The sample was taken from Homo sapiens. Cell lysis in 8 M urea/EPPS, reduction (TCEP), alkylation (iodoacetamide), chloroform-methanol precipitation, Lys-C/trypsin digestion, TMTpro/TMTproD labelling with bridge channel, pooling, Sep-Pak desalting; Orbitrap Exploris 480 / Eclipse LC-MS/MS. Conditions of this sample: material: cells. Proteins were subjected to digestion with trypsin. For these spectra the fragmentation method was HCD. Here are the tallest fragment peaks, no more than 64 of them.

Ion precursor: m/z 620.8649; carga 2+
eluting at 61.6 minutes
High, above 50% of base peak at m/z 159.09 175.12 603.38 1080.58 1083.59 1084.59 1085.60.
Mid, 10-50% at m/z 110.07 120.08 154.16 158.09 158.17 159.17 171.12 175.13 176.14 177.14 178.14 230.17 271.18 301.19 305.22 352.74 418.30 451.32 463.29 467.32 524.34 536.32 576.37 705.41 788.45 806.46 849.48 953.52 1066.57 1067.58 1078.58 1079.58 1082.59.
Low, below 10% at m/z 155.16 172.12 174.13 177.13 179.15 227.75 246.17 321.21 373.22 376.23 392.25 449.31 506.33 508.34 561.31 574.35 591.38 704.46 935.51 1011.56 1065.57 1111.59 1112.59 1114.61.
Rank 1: [TMTpro]-SALETFLR
Posterior probability: 99%
Mods: a TMTpro tag on the N-terminus
Theoretical neutral mass: 1239.7148 Da
Precursor mass error: +0.4 ppm
Bonds covered: 7 of 7
From protein: Histone-lysine N-methyltransferase KMT5C (KMT5C, Q86Y97)
Position in protein: 50-57
Fragment ions: 120.08 imm(F) | 158.09 y1-NH3 | 175.12 y1 | 271.18 y2-NH3 | 305.22 tag ion | 392.25 b1 | 463.29 b2 | 536.32 y4 | 576.37 b3 | 705.41 b4 | 788.45 b5-H2O | 806.46 b5 | 849.48 y7 | 935.51 b6-H2O | 953.52 b6